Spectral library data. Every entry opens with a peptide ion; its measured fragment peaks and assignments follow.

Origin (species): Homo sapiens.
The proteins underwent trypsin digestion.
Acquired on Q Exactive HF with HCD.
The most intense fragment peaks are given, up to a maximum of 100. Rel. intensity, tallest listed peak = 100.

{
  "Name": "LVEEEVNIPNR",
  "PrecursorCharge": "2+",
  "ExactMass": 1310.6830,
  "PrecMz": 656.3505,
  "peaks": {"129.110": 100,"175.119": [75, "y(1)"],"185.165": [75, "a(2)"],"411.260": 69,"386.214": [62, "y(3)"],"1099.539": [53, "y(9)"],"257.133": 53,"543.316": 47,"393.248": 47,"774.356": 44,"613.337": [43, "y(5)"],"211.144": 41,"110.072": 40,"213.160": [31, "b(2)"],"215.140": 31,"970.488": [30, "y(8)"],"637.289": 30,"280.166": 29,"298.177": 28,"136.076": 26,"438.205": 26,"841.450": [25, "y(7)"],"275.144": 24,"120.081": 23,"496.349": 23,"245.168": 22,"712.413": [22, "y(6)"],"938.456": 21,"310.212": 21,"550.261": 20,"197.128": 20,"129.075": 20,"304.162": 19,"173.129": 19,"873.421": 18,"133.061": 18,"952.500": 18,"1067.501": 18,"524.344": 17,"201.124": 17,"951.504": 16,"187.145": 16,"726.890": 16,"506.336": 15,"241.082": 14,"383.266": 14,"870.934": 14,"347.192": 13,"183.150": 13,"677.354": 13,"229.119": 13,"499.299": [12, "y(4)"],"638.385": 12,"526.289": 11,"259.093": 11,"639.368": 11,"169.133": 11,"158.093": [11, "y(1)-NH3"],"223.141": 11,"261.092": 10,"1036.490": 10,"247.110": 10,"186.124": 10,"690.338": 10,"1012.510": 10,"928.446": 9,"370.123": 9,"1081.535": [9, "y(9)-H2O"],"1049.498": 9,"713.406": 9,"129.065": 9,"183.113": 9,"416.676": 8,"301.766": 8,"787.403": 8,"1097.548": 8,"342.202": [8, "b(3)"],"112.087": [8, "imm. R-NH3"],"837.415": 8,"1111.574": 8,"367.234": 7,"169.098": 7,"374.214": 7,"790.919": 7,"577.252": 7,"285.164": 7,"1112.562": 7,"133.043": 7,"156.077": 7,"387.683": 7,"233.097": 7,"360.197": 7,"225.100": 7,"365.253": 6,"115.087": 6,"352.169": 6,"187.109": 6,"394.215": 6,"508.267": 6,"246.146": 6}
}
Match probability: 99%

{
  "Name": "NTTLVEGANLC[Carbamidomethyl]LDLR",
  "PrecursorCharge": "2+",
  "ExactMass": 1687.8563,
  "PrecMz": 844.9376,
  "peaks": {"1219.649": 100,"129.110": 91,"1160.568": [90, "y(10)"],"288.203": [82, "y(2)"],"1031.534": [76, "y(9)"],"299.135": [75, "b(3)-H2O"],"175.119": [67, "y(1)"],"216.098": [63, "b(2)"],"412.220": [53, "b(4)-H2O"],"1259.635": [52, "y(11)"],"199.180": 39,"1218.643": 36,"244.093": 29,"281.125": 28,"227.176": 25,"591.365": 23,"903.469": [22, "y(7)"],"1462.731": 20,"676.342": [20, "y(5)"],"110.072": 19,"950.515": 19,"215.139": [19, "TL internal"],"879.476": 18,"1098.559": 18,"1372.732": [17, "y(12)"],"695.352": 17,"226.083": 16,"341.219": 16,"199.071": [16, "b(2)-NH3"],"1122.590": 16,"136.075": 15,"187.144": [15, "TL-CO internal"],"694.355": 15,"120.081": 14,"949.509": 14,"188.103": [14, "a(2)"],"878.470": 14,"762.341": 14,"430.229": [13, "b(4)"],"223.191": 13,"807.439": 12,"789.436": [12, "y(6)"],"1143.550": [12, "y(10)-NH3"],"1032.094": 12,"289.160": 12,"228.135": [11, "NL internal"],"804.445": 11,"229.118": [11, "VE internal"],"146.137": 11,"298.176": 10,"319.173": 10,"731.367": 10,"1151.555": 10,"1142.555": [10, "y(10)-H2O"],"394.207": 9,"1473.782": [9, "y(13)"],"974.502": [9, "y(8)"],"255.109": 9,"744.918": 9,"1033.512": 9,"158.093": [9, "y(1)-NH3"],"317.148": [9, "b(3)"],"1077.523": 9,"1021.539": 9,"836.450": 8,"855.403": 8,"185.091": 8,"1121.590": 8,"1017.502": 8,"460.251": 8,"181.061": 8,"1097.550": 8,"623.317": 8,"230.076": 8,"272.173": 8,"198.087": [8, "b(2)-H2O"],"171.150": 7,"245.074": 7,"116.070": 7,"183.149": 7,"201.124": [7, "VE-CO internal"],"416.623": 7,"213.087": 7,"282.105": 7,"1201.612": 7,"1078.542": 7,"273.119": 7,"803.440": 7,"861.407": 7,"115.087": 7,"270.144": 7,"171.076": 7,"173.128": 7,"1348.686": 7,"240.098": 7,"470.259": 6,"1514.824": 6,"835.951": 6,"156.076": 6,"1020.560": 6}
}
Match probability: 99%